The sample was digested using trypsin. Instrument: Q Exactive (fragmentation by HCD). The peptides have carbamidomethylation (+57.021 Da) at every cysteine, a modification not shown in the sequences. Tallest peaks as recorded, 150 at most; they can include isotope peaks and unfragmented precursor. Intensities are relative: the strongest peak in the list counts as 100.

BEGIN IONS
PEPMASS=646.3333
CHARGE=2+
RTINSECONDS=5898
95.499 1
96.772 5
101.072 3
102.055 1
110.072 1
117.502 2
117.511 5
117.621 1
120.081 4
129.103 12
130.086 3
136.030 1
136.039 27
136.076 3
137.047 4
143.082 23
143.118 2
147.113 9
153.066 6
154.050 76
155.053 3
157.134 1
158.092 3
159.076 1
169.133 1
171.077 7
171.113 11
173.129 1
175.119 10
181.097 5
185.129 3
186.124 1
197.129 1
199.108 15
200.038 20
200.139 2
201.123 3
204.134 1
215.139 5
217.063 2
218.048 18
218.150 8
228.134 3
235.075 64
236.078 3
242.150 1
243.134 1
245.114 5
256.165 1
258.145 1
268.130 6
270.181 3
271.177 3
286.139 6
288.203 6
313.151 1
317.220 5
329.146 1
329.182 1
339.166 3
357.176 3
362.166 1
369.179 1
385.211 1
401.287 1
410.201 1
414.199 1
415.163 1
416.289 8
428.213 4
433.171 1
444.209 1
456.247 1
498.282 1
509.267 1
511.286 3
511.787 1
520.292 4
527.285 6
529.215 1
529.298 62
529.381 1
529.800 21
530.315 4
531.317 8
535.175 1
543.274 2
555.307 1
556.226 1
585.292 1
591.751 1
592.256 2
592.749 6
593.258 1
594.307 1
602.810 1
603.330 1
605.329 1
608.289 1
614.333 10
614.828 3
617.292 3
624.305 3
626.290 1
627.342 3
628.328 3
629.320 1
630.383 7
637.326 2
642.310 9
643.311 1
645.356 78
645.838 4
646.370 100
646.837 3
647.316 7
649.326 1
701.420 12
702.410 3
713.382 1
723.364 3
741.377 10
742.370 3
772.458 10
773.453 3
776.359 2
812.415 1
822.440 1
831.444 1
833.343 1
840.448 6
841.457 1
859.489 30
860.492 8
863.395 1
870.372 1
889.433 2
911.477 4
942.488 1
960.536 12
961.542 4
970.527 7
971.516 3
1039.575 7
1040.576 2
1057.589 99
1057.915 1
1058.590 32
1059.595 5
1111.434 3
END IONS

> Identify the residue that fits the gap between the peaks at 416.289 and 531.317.
The gap comes to 115.028. The residue that fits is aspartate (D), residue mass 115.027.

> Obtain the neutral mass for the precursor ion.
It is 1290.652 Da, since (m/z − 1.00728) × 2 gives that value.

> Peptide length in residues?
Peptide length = 13 residues.

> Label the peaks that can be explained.
147.113	y1
218.150	y2
317.220	y3
416.289	y4
531.317	y5
630.383	y6
701.420	y7
772.458	y8
859.489	y9
960.536	y10
1057.589	y11
529.298	y11++
602.810	y12++
235.075	b2
433.171	b4
129.103	y1-H2O
130.086	y1-NH3
200.139	y2-H2O
201.123	y2-NH3
1039.575	y11-H2O
520.292	y11-H2O++
594.307	y12-NH3++
171.077	b2-CH4SO
217.063	b2-H2O
268.130	b3-CH4SO
369.179	b4-CH4SO
415.163	b4-H2O
614.333	parent-CH4SO++
637.326	parent-H2O++
143.082	AA internal
143.118	AV-CO internal
159.076	SA internal
171.113	AV internal
181.097	PT-H2O internal
199.108	PT internal
242.150	AAV internal
270.181	VVA internal
286.139	PTS internal
329.182	SAAV internal
357.176	PTSA internal
385.211	AVDV internal
428.213	PTSAA internal
527.285	PTSAAV internal
236.078	b2 iso1
529.800	y11++ iso1
860.492	y9 iso1
961.542	y10 iso1
1040.576	y11-H2O iso1
1058.590	y11 iso1
1059.595	y11 iso2

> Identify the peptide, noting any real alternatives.
SM[Oxidation]PTSAAVDVVAK
Probability correct: 99%
Alternative assignments: nothing close

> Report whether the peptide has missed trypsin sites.
The peptide contains none.

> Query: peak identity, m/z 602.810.
The peak at m/z 602.810 is assigned to y12++, which represents the last 12 residues (MPTSAAVDVVAK), charge 2+.

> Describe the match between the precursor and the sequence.
Compared with the calculated m/z (646.3318), the error amounts to +2.4 ppm.